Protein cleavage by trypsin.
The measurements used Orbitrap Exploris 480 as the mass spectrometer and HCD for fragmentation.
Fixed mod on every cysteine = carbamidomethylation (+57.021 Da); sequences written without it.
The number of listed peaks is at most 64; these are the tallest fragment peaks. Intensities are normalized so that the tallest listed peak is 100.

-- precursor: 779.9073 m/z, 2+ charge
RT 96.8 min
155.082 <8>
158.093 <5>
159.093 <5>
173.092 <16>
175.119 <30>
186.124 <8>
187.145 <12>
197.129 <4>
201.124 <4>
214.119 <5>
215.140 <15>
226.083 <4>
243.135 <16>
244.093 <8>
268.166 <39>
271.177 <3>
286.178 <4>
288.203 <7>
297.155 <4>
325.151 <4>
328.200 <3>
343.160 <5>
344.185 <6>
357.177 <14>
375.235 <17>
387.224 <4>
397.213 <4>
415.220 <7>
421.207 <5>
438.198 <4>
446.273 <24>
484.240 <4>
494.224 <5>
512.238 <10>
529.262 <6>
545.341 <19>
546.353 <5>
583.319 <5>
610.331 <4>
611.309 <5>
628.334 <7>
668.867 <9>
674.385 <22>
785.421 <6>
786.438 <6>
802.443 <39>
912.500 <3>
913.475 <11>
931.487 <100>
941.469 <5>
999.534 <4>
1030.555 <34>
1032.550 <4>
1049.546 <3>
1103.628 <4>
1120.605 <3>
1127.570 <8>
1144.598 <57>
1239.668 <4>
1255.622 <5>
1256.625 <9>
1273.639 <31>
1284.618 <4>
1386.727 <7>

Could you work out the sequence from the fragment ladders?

Converting the precursor at m/z 779.9073 (2+) to neutral mass gives 1557.800 Da.

y fragments, read from the C-terminus, starting with one water and one proton (19.018):
y1 175.119: +156.101 = R
y2 288.203: +113.084 = L/I
y3 375.235: +87.032 = S
y4 446.273: +71.038 = A
y5 545.341: +99.068 = V
y6 674.385: +129.044 = E
y7 802.443: +128.058 = Q
y8 931.487: +129.044 = E
y9 1030.555: +99.068 = V
y10 1144.598: +114.043 = N
y11 1273.639: +129.041 = E
y12 1386.727: +113.088 = L/I
Gap from the last y ion to MH+: 172.08 = a gap that may be A + T (this step gives no order)

The b series goes from the N-terminus, and its starting value is a proton (1.007):
b2 173.092: +172.085 = a gap that may be A + T (this step gives no order)
b3 286.178: +113.086 = L/I
b4 415.220: +129.042 = E
b5 529.262: +114.042 = N
b6 628.334: +99.072 = V

Sequence with mass gaps: [gap 172.085]LENVEQEVASLR. L = Leu or Ile.

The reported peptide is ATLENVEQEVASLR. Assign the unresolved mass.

AT weighs 172.085, for the gap of 172.085.
Total: 1557.800 Da calculated, 1557.800 Da from the precursor.

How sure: almost certain
Ion assignments: {"y8": 931.49, "y10": 1144.60, "b3-H2O": 268.17, "y7": 802.44, "y9": 1030.56, "y11": 1273.64, "y1": 175.12, "y4": 446.27, "y6": 674.39, "y5": 545.34, "y3": 375.24, "b2": 173.09, "int. LE": 243.14, "int. TL": 215.14, "int. LEN": 357.18, "int. TL-CO": 187.15, "y8-H2O": 913.48, "b5-NH3": 512.24, "y11-NH3": 1256.63, "y10-NH3": 1127.57, "int. EN": 244.09, "b2-H2O": 155.08, "int. NV-CO": 186.12, "b6": 628.33, "b4": 415.22, "y2": 288.20, "y12": 1386.73, "y7-NH3": 785.42, "b5": 529.26, "int. TLE": 344.19, "b6-NH3": 611.31, "y11-H2O": 1255.62, "int. NV": 214.12, "y1-NH3": 158.09, "int. ENV": 343.16, "int. EN-H2O": 226.08, "int. SL": 201.12, "int. ENV-H2O": 325.15, "int. TL-H2O": 197.13, "a4": 387.22, "b4-H2O": 397.21, "b3": 286.18, "y2-NH3": 271.18}